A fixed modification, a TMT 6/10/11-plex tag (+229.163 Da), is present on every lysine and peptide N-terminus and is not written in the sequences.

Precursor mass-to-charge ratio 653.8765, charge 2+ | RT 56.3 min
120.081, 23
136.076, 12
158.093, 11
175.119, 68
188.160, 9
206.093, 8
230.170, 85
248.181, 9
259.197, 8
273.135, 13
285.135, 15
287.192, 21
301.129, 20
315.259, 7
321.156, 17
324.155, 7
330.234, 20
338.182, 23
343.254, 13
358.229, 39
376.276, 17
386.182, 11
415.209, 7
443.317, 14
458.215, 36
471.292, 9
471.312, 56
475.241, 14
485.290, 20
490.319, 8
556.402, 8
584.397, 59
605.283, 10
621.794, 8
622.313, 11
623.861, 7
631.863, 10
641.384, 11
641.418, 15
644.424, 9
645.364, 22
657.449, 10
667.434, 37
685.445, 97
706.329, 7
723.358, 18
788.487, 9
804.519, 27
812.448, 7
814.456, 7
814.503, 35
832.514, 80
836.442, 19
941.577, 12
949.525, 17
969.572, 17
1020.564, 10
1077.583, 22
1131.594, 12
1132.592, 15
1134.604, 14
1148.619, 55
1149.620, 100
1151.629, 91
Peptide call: GALLTFHYR
Probability correct: 99%
PTMs: only the fixed ones
Molecular formula: C59[13C]4H96N15[15N]O14
Precursor error: -0.9 ppm
Explained intensity: 68%
Cleavages seen: 8 of 8
Measured neutral mass: 1305.738 Da
Order not shown by the fragments: none
Peak identities: 175.119 y1 | 338.182 y2 | 475.241 y3 | 622.313 y4 | 723.358 y5 | 836.442 y6 | 949.525 y7 | 1020.564 y8 | 287.192 b1 | 358.229 b2 | 471.312 b3 | 584.397 b4 | 685.445 b5 | 832.514 b6 | 969.572 b7 | 485.290 b7^2 | 158.093 y1-NH3 | 321.156 y2-NH3 | 458.215 y3-NH3 | 605.283 y4-NH3 | 706.329 y5-NH3 | 667.434 b5-H2O | 814.503 b6-H2O | 259.197 a1 | 330.234 a2 | 443.317 a3 | 556.402 a4 | 657.449 a5 | 804.519 a6 | 941.577 a7 | 645.364 precursor-NH3^2 | 273.135 int(HY-CO) | 285.135 int(FH) | 301.129 int(HY) | 386.182 int(TFH) | 120.081 imm. F | 136.076 imm. Y | 230.170 cleaved tag

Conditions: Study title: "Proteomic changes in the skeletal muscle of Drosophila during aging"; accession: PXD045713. The specimen is from Drosophila melanogaster. Conditions of this sample: run type: fraction series; strain: w1118; material: thorax (skeletal muscle), male; mixed conditions: age 1 week and 8 weeks; fraction: 15. Digestion was done with trypsin. Fragment spectra were generated by HCD and measured on Orbitrap Fusion.